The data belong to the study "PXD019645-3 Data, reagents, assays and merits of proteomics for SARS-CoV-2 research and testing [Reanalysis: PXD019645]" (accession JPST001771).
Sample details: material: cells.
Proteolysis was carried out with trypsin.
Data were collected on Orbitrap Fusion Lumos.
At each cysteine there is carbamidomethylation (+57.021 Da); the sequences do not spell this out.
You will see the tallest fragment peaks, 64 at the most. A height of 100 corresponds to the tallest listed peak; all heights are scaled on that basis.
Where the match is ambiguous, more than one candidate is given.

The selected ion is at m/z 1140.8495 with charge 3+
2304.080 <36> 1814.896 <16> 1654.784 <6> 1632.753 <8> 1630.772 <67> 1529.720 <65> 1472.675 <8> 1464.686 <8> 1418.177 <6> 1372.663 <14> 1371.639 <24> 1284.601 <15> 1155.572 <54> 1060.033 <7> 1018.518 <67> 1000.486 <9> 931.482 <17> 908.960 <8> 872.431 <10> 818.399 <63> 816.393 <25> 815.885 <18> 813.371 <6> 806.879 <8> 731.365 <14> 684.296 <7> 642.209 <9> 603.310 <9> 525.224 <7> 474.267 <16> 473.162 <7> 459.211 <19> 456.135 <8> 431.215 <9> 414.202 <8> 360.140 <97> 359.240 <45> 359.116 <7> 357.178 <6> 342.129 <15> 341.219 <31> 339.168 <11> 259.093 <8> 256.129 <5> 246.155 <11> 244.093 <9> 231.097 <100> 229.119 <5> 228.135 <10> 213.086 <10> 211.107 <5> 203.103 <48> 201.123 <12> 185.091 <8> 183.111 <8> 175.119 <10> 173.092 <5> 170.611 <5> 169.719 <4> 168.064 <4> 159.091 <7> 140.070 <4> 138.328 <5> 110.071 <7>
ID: TEEVQDDNWGETTTAITGTSEHSISQEDIAR
Confidence: almost certain, 99%
Modified residues: none | Monoisotopic mass: 3419.5237 Da | Bond coverage: 21 of 30 | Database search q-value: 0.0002 | Measured neutral mass: 3419.527 Da
Peaks accounted for: 231.097 (b2); 360.140 (b3); 1630.772 (y15); 1018.518 (y9); 1529.720 (y14); 818.399 (y7); 1155.572 (y10); 203.103 (a2); 359.240 (y3); 2304.080 (y22); 816.393 (y15^2 iso1); 1371.639 (y12); 459.211 (b4); 815.885 (y15^2); 931.482 (y8); 474.267 (y4); 1814.896 (y17); 1284.601 (y11); 342.129 (b3-H2O); 731.365 (y6); 201.123 (int SI); 246.155 (y2); 228.135 (int VQ); 175.119 (y1); 213.086 (b2-H2O); 872.431 (y16^2); 431.215 (a4); 603.310 (y5); 244.093 (int QD); 1000.486 (y19-NH3^2); 183.111 (int SI-H2O); 806.879 (y15-H2O^2); 259.093 (int EE); 1472.675 (y13); 110.071 (imm H); 473.162 (int QDDN); 159.091 (imm W); 359.116 (int QDD); 357.178 (y6-H2O^2); 173.092 (int TA); 229.119 (y4-NH3^2)